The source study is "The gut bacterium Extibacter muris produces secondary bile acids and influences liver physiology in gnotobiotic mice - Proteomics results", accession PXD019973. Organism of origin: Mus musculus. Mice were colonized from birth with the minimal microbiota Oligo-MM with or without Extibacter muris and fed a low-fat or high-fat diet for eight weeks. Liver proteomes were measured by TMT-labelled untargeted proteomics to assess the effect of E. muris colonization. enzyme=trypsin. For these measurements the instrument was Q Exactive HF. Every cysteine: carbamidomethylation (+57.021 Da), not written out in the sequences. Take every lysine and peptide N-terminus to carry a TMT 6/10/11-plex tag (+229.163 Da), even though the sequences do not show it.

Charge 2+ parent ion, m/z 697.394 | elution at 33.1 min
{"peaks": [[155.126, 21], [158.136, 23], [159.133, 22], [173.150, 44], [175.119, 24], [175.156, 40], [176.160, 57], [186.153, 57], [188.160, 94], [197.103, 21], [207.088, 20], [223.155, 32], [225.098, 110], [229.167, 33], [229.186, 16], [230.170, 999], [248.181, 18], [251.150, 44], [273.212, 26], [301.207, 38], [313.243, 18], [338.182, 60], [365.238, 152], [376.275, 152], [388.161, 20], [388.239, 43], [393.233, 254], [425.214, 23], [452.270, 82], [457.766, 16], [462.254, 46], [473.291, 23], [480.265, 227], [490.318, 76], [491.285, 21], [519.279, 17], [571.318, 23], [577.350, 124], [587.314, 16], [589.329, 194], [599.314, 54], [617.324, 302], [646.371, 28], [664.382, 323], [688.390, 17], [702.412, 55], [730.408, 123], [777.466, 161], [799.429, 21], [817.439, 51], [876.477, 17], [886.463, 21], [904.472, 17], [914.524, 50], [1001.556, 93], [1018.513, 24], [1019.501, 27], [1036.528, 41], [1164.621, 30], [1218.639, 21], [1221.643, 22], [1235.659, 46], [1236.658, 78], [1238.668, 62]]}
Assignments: 376.28 [y1 +K]; 490.32 [y2 +N]; 577.35 [y3 +S]; 664.38 [y4 +S]; 777.47 [y5 +L]; 914.52 [y6 +H]; 457.77 [y6 2+]; 1001.56 [y7 +S]; 393.23 [b1 +Y]; 480.27 [b2 +S]; 617.32 [b3 +H]; 730.41 [b4 +L]; 817.44 [b5 +S]; 904.47 [b6 +S]; 1018.51 [b7 +N]; 473.29 [y2-NH3]; 646.37 [y4-H2O]; 462.25 [b2-H2O]; 599.31 [b3-H2O]; 799.43 [b5-H2O]; 886.46 [b6-H2O]; 365.24 [a1]; 452.27 [a2]; 589.33 [a3]; 702.41 [a4]; 876.48 [a6]; 688.39 [p-H2O 2+]; 197.10 [int. SH-CO]; 207.09 [int. SH-H2O]; 223.16 [int. HL-CO]; 225.10 [int. SH]; 251.15 [int. HL]; 338.18 [int. SHL]; 425.21 [int. SHLS]; 230.17 [cleaved tag]
Hits:
- YSHLSSNK [0.99]
PTMs: only the fixed ones | Calculated mass: 1392.7767 Da | Matched intensity: 80%